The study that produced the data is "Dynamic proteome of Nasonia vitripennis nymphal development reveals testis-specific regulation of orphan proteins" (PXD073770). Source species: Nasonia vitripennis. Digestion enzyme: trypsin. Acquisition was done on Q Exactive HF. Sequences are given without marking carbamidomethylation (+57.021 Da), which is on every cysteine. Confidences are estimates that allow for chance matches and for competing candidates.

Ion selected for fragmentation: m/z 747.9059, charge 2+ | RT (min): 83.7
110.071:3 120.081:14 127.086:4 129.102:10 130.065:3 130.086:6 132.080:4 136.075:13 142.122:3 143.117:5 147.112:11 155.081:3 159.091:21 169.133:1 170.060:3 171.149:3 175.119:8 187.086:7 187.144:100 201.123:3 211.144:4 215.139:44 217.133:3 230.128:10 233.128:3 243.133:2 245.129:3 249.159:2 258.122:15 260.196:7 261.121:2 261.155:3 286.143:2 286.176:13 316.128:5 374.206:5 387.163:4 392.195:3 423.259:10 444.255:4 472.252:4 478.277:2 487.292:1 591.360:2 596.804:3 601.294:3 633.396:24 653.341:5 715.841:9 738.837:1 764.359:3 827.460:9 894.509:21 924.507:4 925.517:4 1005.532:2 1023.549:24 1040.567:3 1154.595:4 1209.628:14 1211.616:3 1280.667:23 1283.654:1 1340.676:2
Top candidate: TIAWEFNPLYIK
Probability: 0.99
Modified residues: none | Molecular formula: C74H107N15O18 | Precursor error: +3.6 ppm | Matched intensity: 76% | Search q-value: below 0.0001 | Protein's organism: Nasonia vitripennis | Measured neutral mass: 1493.797 Da | Order taken from the database: T1-I2, F6-N7, P8-L9
Ion assignments: 120.081 immonium F | 129.102 y1-H2O | 130.086 y1-NH3 | 136.075 immonium Y | 147.112 y1 | 159.091 immonium W | 187.144 a2 | 211.144 int(PL) | 215.139 b2 | 230.128 int(AW-CO) | 258.122 int(AW) | 260.196 y2 | 286.176 b3 | 316.128 int(WE) | 374.206 int(PLY) | 387.163 int(AWE) | 423.259 y3 | 472.252 b4 | 487.292 int(PLYI) | 596.804 y9-NH3²⁺ | 601.294 b5 | 633.396 y5 | 894.509 y7 | 1005.532 y8-H2O | 1023.549 y8 | 1209.628 y9 | 1280.667 y10